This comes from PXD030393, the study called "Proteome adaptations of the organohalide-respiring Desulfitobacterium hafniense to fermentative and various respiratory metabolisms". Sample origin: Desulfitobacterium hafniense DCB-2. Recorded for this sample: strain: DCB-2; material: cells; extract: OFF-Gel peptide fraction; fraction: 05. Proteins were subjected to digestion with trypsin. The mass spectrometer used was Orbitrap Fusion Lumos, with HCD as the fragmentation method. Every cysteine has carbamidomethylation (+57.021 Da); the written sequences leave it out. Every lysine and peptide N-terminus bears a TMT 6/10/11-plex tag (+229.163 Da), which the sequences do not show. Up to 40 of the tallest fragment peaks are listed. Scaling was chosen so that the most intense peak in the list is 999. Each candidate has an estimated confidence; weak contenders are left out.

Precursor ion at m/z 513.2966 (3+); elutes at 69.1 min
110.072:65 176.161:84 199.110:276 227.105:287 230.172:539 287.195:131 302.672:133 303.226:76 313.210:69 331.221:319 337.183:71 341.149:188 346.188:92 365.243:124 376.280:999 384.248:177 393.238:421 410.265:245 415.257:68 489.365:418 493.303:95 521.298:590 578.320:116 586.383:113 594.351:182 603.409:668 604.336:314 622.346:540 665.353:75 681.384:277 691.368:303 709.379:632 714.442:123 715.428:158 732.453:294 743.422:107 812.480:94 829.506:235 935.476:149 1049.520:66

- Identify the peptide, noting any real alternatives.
  YQTSPENLK
Conf.: 0.99

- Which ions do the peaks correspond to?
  [(199.110, "int(PE-CO)"), (227.105, "int(PE)"), (230.172, "whole tag"), (341.149, "int(PEN)"), (365.243, "a1"), (376.280, "y1"), (393.238, "b1"), (415.257, "y5^2"), (489.365, "y2"), (493.303, "a2"), (521.298, "b2"), (586.383, "y3-NH3"), (594.351, "a3"), (603.409, "y3"), (604.336, "b3-H2O"), (622.346, "b3"), (681.384, "a4"), (691.368, "b4-H2O"), (709.379, "b4"), (714.442, "y4-H2O"), (715.428, "y4-NH3"), (732.453, "y4"), (812.480, "y5-NH3"), (829.506, "y5"), (935.476, "b6"), (1049.520, "b7")]

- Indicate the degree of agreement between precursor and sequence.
  Calculated m/z 513.2924 implies an error of +8.2 ppm.

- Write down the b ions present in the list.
  b1, b2, b3, b4, b6 and b7.

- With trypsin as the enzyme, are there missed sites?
  Count: 0.